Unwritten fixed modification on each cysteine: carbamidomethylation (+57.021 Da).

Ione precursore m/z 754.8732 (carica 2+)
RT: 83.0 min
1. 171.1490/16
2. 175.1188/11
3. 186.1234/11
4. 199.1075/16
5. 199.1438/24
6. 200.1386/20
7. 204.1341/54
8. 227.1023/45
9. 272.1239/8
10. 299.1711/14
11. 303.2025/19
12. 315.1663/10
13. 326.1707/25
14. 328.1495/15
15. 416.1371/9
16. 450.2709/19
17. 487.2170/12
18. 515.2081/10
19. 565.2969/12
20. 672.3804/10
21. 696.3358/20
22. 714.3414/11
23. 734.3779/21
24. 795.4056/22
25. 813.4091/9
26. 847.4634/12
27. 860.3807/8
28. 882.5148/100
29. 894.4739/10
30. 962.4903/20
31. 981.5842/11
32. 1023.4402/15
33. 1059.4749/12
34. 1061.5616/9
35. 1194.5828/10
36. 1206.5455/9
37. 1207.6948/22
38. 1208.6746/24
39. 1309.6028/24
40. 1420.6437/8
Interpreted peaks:
y2	204.13
y3	303.20
y4	450.27
y5	565.30
y6	696.34
y7	795.41
y8	894.47
y11	1194.58
y12	1309.60
b2	200.14
b3	315.17
b5	487.22
b7	714.34
b8	813.41
b10	1059.47
b11	1206.55
y2-H2O	186.12
Putative peptide: AKDGDQVVMDFVGK
Match probability: 99%
Calculated mass: 1507.7341 Da | Protein match: Trigger factor (tig, Q5LR43) | Protein positions: 162-175 | Species: Ruegeria pomeroyi

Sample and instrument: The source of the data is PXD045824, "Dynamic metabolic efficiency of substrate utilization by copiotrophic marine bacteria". Species in the dataset: Alteromonas macleodii and Ruegeria pomeroyi DSS-3. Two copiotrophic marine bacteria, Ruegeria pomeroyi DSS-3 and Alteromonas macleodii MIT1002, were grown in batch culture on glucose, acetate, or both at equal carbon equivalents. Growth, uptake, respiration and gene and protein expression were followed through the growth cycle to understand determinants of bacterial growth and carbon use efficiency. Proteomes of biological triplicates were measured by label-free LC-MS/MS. Recorded for this sample: strain: DSS-3; material: cells; medium: glucose + acetate. The protease used was trypsin. Recorded on Orbitrap Fusion.